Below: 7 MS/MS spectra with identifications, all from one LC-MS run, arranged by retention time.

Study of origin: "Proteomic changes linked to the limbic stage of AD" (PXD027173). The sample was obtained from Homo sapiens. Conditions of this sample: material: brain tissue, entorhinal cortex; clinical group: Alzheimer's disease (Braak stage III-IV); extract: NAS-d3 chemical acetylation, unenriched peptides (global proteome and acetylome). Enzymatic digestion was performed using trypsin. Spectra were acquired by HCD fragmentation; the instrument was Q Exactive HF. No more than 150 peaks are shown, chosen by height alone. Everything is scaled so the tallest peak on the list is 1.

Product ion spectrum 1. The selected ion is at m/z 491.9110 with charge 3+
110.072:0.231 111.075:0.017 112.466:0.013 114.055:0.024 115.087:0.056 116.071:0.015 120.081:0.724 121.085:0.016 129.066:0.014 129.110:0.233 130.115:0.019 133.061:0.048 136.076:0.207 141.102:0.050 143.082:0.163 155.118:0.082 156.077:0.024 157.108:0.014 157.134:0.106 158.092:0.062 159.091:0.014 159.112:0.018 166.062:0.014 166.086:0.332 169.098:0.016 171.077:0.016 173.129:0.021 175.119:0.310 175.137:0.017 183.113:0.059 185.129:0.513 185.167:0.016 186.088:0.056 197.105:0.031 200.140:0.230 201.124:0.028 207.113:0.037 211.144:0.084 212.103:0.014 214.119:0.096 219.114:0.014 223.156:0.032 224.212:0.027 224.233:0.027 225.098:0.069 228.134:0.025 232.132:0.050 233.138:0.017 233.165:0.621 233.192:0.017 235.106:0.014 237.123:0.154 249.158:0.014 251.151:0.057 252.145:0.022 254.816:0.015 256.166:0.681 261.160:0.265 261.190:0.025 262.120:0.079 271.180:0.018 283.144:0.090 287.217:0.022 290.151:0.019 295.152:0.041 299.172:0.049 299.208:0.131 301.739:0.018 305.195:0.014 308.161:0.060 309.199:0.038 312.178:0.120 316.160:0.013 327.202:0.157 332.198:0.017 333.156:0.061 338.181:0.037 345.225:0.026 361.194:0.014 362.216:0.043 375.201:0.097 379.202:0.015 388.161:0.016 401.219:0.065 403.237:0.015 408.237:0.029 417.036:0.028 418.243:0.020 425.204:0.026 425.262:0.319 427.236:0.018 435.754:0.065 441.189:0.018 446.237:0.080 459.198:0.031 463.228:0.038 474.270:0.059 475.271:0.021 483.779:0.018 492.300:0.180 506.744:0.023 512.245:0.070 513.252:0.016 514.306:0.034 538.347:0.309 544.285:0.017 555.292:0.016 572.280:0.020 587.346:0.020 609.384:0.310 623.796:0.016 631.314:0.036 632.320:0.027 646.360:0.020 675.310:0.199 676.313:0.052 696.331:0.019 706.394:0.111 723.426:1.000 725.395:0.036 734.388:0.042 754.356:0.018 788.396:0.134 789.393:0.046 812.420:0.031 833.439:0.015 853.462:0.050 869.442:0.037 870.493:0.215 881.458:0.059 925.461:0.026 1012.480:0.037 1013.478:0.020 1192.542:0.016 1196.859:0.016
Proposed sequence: NIAYSHIYSSYR
Estimated probability: 0.95
Theoretical neutral mass: 1472.7048 Da | Explained intensity: 16% | Specificity: one end was not made by the enzyme
Fragment matches:
* 110.072 = immonium H
* 111.075 = immonium H iso1
* 136.076 = immonium Y
* 157.108 = y1-H2O+
* 158.092 = y1-NH3+
* 175.119 = y1+
* 200.140 = a2+
* 228.134 = b2+
* 271.180 = a3+
* 299.172 = b3+
* 338.181 = y2+
* 463.228 = y7++
* 506.744 = y8++
* 512.245 = y4+
* 513.252 = y4+ iso1
* 623.796 = y10++
* 675.310 = y5+
* 676.313 = y5+ iso1
* 788.396 = y6+
* 789.393 = y6+ iso1
* 925.461 = y7+
* 1012.480 = y8+
* 1013.478 = y8+ iso1

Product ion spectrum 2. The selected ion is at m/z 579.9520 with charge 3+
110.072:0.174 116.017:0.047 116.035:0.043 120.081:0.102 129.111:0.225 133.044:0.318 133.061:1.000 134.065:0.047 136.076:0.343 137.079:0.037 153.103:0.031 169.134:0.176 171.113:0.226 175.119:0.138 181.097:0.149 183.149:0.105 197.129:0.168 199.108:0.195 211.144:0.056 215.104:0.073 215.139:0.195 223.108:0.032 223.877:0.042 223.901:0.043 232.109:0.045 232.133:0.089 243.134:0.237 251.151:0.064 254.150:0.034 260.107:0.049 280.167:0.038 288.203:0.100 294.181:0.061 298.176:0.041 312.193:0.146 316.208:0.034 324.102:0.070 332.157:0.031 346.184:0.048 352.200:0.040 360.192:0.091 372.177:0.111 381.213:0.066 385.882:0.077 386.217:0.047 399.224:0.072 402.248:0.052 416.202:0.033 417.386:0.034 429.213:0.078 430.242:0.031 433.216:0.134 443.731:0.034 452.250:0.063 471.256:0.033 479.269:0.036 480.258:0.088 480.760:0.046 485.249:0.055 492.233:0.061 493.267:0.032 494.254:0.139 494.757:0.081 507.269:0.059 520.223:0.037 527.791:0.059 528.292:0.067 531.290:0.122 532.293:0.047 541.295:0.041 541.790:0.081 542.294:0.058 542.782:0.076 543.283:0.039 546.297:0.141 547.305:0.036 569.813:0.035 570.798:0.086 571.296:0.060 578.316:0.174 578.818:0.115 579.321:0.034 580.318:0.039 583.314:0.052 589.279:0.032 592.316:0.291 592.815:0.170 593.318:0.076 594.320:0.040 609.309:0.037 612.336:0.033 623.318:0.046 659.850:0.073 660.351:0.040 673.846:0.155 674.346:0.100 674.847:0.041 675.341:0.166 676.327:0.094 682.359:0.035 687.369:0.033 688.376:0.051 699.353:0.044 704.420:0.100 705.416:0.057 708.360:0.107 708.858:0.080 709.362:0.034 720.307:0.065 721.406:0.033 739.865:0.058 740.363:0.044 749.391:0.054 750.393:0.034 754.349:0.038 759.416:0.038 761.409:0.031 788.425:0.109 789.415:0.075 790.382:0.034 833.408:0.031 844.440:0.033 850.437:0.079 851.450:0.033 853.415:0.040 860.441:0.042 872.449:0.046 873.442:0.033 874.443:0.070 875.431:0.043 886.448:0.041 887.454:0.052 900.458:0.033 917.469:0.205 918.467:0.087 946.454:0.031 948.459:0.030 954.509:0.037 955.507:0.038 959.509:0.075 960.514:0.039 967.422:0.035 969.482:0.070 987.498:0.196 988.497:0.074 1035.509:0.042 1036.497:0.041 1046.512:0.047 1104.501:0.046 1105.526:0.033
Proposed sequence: TPLSAAAHTHPVYC(+57.02)VN
Estimated probability: 0.99
Theoretical neutral mass: 1736.8304 Da | Explained intensity: 43% | Specificity: one end was not made by the enzyme
Fragment matches:
* 110.072 = immonium H
* 116.035 = y1-NH3+
* 133.044 = immonium C(cam)
* 133.061 = y1+
* 134.065 = y1+ iso1
* 136.076 = immonium Y
* 137.079 = immonium Y iso1
* 171.113 = a2+
* 181.097 = b2-H2O+
* 199.108 = b2+
* 215.104 = y2-NH3+
* 232.133 = y2+
* 280.167 = int PLS-H2O
* 294.181 = b3-H2O+
* 298.176 = int PLS
* 312.193 = b3+
* 360.192 = int PVY
* 381.213 = b4-H2O+
* 399.224 = b4+
* 452.250 = b5-H2O+
* 485.249 = b10-H2O++
* 494.254 = b10++
* 494.757 = b10++ iso1
* 520.223 = int PVYC(+57.02)
* 541.295 = b6+
* 542.782 = b11++
* 543.283 = b11++ iso1
* 583.314 = b12-H2O++
* 592.316 = b12++
* 592.815 = b12++ iso1
* 593.318 = b12++ iso2
* 612.336 = b7+
* 673.846 = b13++
* 674.346 = b13++ iso1
* 674.847 = b13++ iso2
* 749.391 = b8+
* 750.393 = b8+ iso1
* 850.437 = b9+
* 959.509 = a10+
* 960.514 = a10+ iso1
* 969.482 = b10-H2O+
* 987.498 = b10+
* 988.497 = b10+ iso1

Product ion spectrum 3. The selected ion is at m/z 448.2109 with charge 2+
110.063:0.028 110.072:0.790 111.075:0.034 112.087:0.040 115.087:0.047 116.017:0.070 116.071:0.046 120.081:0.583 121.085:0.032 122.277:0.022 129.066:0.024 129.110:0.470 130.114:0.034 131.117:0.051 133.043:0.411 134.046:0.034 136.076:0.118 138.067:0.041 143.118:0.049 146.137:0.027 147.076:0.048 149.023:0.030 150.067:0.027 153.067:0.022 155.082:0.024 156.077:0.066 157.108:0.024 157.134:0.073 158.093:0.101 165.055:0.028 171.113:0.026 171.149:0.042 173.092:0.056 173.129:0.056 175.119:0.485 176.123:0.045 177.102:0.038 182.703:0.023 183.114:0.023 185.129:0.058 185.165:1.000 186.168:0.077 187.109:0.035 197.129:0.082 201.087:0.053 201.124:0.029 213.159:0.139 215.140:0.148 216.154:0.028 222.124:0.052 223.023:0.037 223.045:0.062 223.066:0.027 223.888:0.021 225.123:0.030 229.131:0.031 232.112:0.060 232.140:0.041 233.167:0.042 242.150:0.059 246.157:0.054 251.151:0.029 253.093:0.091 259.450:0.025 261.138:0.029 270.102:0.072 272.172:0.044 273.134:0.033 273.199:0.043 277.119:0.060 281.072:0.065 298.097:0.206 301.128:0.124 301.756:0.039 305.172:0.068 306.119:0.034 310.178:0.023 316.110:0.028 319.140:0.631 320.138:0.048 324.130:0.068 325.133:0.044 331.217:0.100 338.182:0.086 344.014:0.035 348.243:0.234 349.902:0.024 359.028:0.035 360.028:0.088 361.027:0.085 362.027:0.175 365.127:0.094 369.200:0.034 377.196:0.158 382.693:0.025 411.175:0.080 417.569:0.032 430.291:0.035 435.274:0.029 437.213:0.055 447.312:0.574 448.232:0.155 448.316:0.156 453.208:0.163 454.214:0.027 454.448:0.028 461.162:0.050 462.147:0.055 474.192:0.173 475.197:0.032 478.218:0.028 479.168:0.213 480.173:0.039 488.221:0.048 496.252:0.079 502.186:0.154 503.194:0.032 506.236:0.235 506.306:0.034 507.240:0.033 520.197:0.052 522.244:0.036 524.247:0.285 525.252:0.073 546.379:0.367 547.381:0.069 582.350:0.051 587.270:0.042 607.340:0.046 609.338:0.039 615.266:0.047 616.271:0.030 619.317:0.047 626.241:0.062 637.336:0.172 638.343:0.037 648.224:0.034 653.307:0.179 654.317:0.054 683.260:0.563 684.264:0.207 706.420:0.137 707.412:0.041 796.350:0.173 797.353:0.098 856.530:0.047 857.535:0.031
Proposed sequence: VLGFC(+57.02)HY
Estimated probability: 0.98
Theoretical neutral mass: 894.4058 Da | Explained intensity: 38% | Specificity: one end was not made by the enzyme
Fragment matches:
* 110.072 = immonium H
* 111.075 = immonium H iso1
* 120.081 = immonium F
* 121.085 = immonium F iso1
* 133.043 = immonium C(cam)
* 134.046 = immonium C(cam) iso1
* 136.076 = immonium Y
* 185.165 = a2+
* 186.168 = a2+ iso1
* 213.159 = b2+
* 301.128 = y2-H2O+
* 319.140 = y2+
* 365.127 = int GFC(+57.02)
* 461.162 = y3-H2O+
* 479.168 = y3+
* 480.173 = y3+ iso1
* 502.186 = int GFC(+57.02)H
* 503.194 = int GFC(+57.02)H iso1
* 626.241 = y4+
* 683.260 = y5+
* 684.264 = y5+ iso1
* 796.350 = y6+
* 797.353 = y6+ iso1

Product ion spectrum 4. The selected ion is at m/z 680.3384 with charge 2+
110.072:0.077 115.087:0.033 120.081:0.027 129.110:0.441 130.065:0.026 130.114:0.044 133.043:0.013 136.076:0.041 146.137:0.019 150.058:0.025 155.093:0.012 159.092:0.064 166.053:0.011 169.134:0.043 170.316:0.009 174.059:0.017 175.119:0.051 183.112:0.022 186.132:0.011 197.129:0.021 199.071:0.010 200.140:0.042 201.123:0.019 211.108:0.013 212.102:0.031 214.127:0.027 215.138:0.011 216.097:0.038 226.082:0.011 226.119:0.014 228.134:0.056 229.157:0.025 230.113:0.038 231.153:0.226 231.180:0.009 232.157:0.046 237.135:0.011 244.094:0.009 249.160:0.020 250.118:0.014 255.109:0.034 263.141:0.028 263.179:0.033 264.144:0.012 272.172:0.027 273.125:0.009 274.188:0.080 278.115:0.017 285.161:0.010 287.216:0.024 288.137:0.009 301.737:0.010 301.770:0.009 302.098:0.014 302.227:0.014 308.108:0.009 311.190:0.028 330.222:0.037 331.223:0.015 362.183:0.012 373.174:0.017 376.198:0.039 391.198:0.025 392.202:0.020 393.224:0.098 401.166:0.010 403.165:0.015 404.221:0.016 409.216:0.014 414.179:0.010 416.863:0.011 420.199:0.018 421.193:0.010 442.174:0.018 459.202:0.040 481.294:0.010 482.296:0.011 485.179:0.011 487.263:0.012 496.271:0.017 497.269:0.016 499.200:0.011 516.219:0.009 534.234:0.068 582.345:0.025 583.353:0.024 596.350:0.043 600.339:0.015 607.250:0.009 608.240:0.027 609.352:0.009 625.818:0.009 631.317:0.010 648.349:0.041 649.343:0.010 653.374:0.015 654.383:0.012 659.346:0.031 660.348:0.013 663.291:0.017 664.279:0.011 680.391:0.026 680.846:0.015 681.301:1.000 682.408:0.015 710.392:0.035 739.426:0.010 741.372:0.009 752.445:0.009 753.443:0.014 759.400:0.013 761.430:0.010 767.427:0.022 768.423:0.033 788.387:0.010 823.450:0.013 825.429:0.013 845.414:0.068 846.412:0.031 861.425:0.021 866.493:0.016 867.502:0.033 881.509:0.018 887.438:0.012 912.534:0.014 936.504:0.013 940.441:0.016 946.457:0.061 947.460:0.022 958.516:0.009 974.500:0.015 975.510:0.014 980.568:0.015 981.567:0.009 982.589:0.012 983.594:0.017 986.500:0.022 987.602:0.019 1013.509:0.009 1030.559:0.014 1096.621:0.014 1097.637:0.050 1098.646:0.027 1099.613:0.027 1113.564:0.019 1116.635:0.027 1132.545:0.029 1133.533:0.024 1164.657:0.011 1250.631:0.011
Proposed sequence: INWTGEGVNDVR
Estimated probability: 0.85
Theoretical neutral mass: 1358.6579 Da | Explained intensity: 12% | Specificity: one end was not made by the enzyme
Fragment matches:
* 159.092 = immonium W
* 175.119 = y1+
* 200.140 = a2+
* 211.108 = b2-NH3+
* 228.134 = b2+
* 274.188 = y2+
* 659.346 = y6+
* 660.348 = y6+ iso1
* 788.387 = y7+
* 845.414 = y8+
* 846.412 = y8+ iso1
* 946.457 = y9+
* 947.460 = y9+ iso1
* 1132.545 = y10+

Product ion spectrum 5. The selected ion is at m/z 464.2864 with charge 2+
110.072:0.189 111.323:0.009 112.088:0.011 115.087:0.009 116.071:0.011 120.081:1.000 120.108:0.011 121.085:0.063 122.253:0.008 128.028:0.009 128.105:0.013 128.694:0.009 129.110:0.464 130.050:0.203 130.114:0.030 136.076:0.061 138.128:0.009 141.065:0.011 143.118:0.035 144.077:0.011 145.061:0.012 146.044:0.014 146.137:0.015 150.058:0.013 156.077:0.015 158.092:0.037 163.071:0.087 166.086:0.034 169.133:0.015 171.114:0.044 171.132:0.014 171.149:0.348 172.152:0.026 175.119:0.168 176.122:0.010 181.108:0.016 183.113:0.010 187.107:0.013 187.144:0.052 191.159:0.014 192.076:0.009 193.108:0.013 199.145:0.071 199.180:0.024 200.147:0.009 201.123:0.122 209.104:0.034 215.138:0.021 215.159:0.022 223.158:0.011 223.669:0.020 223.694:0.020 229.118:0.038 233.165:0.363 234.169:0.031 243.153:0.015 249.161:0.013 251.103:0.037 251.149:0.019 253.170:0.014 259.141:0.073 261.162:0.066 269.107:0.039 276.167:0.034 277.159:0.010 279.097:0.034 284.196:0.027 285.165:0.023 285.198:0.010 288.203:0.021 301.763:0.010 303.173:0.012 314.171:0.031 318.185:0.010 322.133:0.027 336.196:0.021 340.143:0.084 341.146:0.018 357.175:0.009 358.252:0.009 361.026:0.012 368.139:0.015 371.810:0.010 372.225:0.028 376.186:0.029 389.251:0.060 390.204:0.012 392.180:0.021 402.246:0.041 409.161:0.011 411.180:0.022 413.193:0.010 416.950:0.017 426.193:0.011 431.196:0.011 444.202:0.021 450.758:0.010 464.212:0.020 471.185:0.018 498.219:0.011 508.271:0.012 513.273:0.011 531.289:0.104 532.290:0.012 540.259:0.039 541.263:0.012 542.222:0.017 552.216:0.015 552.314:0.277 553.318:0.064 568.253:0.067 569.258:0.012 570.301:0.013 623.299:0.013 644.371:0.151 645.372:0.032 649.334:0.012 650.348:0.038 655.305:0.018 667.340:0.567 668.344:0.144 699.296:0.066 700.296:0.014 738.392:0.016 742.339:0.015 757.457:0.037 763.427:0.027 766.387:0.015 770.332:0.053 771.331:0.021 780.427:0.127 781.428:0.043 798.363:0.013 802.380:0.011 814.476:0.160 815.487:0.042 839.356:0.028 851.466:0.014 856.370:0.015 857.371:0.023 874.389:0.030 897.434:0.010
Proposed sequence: LGLLENLR
Estimated probability: 0.90
Theoretical neutral mass: 926.5549 Da | Explained intensity: 12% | Specificity: one end was not made by the enzyme
Fragment matches:
* 112.088 = immonium R-NH3
* 143.118 = a2+
* 158.092 = y1-NH3+
* 171.114 = b2+
* 175.119 = y1+
* 176.122 = y1+ iso1
* 284.196 = b3+
* 285.198 = b3+ iso1
* 288.203 = y2+
* 402.246 = y3+
* 513.273 = y4-H2O+
* 531.289 = y4+
* 532.290 = y4+ iso1
* 644.371 = y5+
* 645.372 = y5+ iso1
* 757.457 = y6+
* 814.476 = y7+

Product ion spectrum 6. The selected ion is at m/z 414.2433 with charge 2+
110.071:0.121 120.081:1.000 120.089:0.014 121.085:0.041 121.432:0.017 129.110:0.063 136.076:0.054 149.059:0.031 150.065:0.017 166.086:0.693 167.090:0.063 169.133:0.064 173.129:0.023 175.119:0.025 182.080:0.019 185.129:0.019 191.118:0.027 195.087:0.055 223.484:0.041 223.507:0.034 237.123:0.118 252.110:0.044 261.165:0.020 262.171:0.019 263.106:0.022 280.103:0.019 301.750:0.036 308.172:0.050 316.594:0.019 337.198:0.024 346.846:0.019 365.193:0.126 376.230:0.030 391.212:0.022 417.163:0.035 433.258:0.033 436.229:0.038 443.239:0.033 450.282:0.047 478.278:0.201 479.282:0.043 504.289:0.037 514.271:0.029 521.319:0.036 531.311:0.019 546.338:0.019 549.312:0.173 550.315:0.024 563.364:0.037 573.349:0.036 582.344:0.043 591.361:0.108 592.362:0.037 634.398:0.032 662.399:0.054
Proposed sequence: LGHGLLAF
Estimated probability: 0.95
Theoretical neutral mass: 826.4701 Da | Explained intensity: 71% | Specificity: one end was not made by the enzyme
Fragment matches:
* 110.071 = immonium H
* 120.081 = immonium F
* 121.085 = immonium F iso1
* 166.086 = y1+
* 167.090 = y1+ iso1
* 185.129 = int LA
* 195.087 = int GH
* 237.123 = y2+
* 252.110 = int GHG
* 308.172 = b3+
* 337.198 = a4+
* 365.193 = b4+
* 450.282 = a5+
* 478.278 = b5+
* 479.282 = b5+ iso1
* 563.364 = a6+
* 573.349 = b6-H2O+
* 591.361 = b6+
* 592.362 = b6+ iso1
* 662.399 = b7+

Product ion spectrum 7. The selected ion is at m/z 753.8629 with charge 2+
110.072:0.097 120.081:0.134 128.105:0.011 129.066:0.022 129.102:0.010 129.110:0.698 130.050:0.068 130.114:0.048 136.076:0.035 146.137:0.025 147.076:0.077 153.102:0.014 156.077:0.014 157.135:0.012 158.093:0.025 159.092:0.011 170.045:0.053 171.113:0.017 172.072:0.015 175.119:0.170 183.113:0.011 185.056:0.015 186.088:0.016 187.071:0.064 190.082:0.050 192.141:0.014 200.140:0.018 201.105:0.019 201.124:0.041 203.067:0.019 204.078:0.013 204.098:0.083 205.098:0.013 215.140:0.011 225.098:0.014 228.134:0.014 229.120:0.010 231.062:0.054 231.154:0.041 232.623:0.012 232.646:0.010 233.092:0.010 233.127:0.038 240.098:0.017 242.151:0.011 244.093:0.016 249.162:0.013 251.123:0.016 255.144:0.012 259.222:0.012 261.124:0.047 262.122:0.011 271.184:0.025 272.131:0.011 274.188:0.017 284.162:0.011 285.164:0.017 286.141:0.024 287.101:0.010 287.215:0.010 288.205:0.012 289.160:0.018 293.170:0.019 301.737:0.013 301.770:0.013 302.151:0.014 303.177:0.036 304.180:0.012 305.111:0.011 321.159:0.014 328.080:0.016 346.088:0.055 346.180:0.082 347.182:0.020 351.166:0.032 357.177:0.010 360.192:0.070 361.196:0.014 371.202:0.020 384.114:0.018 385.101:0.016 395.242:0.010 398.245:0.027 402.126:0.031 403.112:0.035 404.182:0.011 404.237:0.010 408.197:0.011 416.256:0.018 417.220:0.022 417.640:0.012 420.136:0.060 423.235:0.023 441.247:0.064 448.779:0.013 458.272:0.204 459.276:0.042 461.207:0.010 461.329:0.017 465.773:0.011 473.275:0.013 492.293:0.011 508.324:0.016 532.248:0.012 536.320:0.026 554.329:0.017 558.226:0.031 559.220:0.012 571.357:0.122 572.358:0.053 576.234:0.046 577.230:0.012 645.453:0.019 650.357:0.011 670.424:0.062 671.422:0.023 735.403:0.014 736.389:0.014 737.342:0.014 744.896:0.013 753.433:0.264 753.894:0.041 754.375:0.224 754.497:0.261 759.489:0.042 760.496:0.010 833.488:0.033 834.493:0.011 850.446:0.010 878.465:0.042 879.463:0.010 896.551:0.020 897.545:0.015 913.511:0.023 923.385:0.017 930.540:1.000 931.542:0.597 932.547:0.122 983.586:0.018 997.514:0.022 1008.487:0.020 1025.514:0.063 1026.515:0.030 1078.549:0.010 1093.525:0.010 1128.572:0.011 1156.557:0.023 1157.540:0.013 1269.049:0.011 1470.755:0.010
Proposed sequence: AITHLNNNFMFGQ
Estimated probability: 0.90
Theoretical neutral mass: 1505.7085 Da | Explained intensity: 12% | Specificity: one end was not made by the enzyme
Fragment matches:
* 110.072 = immonium H
* 120.081 = immonium F
* 129.066 = y1-H2O+
* 130.050 = y1-NH3+
* 147.076 = y1+
* 157.135 = a2+
* 186.088 = y2-H2O+
* 187.071 = y2-NH3+
* 204.098 = y2+
* 351.166 = y3+
* 395.242 = a4+
* 423.235 = b4+
* 508.324 = a5+
* 536.320 = b5+
* 650.357 = b6+
* 997.514 = a9+
* 1008.487 = b9-NH3+
* 1025.514 = b9+
* 1026.515 = b9+ iso1
* 1156.557 = b10+